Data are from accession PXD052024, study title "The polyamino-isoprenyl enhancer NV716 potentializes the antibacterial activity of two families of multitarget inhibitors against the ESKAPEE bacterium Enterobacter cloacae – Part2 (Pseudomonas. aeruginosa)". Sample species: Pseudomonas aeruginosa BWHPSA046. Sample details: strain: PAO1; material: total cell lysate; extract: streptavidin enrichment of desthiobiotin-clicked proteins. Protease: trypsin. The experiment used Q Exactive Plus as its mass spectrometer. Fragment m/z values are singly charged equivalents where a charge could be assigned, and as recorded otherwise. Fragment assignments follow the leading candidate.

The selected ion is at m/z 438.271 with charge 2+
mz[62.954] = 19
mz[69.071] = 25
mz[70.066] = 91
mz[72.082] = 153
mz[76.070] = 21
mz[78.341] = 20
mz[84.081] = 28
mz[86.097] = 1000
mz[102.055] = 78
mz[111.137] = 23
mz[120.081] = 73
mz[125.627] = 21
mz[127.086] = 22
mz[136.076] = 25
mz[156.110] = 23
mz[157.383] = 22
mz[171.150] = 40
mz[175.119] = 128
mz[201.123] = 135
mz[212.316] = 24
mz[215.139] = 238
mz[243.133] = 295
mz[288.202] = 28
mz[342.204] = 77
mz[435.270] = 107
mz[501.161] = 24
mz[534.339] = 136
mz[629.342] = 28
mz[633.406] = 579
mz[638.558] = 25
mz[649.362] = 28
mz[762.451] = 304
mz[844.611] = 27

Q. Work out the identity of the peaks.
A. 72.082 (immonium V), 86.097 (immonium L/I), 102.055 (immonium E), 120.081 (immonium F), 175.119 (y1), 215.139 (a2), 243.133 (b2), 288.202 (y2), 342.204 (b3), 435.270 (y3), 534.339 (y4), 633.406 (y5), 762.451 (y6)

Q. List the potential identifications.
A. IEVVFIR (almost certain, 99%)

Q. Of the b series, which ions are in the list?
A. b2 and b3.

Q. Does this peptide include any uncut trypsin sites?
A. Zero.